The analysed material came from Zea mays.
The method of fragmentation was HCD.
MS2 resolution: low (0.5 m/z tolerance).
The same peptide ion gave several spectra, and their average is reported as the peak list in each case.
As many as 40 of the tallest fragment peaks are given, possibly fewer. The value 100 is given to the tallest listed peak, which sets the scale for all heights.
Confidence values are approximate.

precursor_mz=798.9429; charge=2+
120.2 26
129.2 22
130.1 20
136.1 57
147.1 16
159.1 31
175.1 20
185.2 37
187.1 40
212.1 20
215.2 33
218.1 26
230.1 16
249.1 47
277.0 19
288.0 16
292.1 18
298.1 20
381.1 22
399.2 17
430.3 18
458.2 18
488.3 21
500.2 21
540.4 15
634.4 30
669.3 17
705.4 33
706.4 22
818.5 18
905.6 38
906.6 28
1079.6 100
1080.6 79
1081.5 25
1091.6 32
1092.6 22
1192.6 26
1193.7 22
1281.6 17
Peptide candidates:
1. LYQTWSIAGFLVAK, 99%
Modifications: none; Formula: C78H117N17O19; Monoisotopic mass: 1595.8712 Da; Bonds covered: 10 of 13
Interpreted peaks: imm F = 120.2; y1-H2O = 129.2; imm Y = 136.1; y1 = 147.1; imm W = 159.1; y2 = 218.1; a2 = 249.1; b2 = 277.0; y4 = 430.3; b4-H2O = 488.3; y6 = 634.4; y7 = 705.4; y8 = 818.5; y9 = 905.6; y10 = 1091.6; y10 M+1 = 1092.6; y11 = 1192.6; y11 M+1 = 1193.7